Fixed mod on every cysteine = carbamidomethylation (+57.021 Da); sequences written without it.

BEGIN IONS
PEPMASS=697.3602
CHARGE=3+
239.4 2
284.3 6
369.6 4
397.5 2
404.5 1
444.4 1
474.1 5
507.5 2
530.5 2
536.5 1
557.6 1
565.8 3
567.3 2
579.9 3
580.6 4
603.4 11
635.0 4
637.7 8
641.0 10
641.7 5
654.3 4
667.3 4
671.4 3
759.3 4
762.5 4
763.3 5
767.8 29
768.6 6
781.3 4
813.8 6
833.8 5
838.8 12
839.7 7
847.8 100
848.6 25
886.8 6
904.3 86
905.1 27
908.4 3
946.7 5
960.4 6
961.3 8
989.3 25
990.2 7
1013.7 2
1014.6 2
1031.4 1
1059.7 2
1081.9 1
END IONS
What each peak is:
- 567.3: y5
- 946.7: y8
- 579.9: y10++
- 767.8: y13++
- 847.8: y14++
- 904.3: y15++
- 603.4: y15+++
- 960.4: y16++
- 641.0: y16+++
- 989.3: y17++
- 1031.4: b9
- 641.7: b11++
- 762.5: b13++
- 838.8: y14-H2O++ or y14-NH3++
Putative peptide: LGIICMEDVIHEIYTVGK, high
PTMs: only the fixed ones; Formula: C93H152N22O28S2; Monoisotopic mass: 2089.0588 Da; Mass error: -0.0 ppm; Cleavages seen: 10 of 17; Protein's organism: Gallus gallus

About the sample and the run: Organism: Gallus gallus. The protein sample was treated with trypsin for digestion. For these measurements the instrument was LTQ Orbitrap Velos. Fragments were measured at unit resolution, so match them within 0.5 m/z.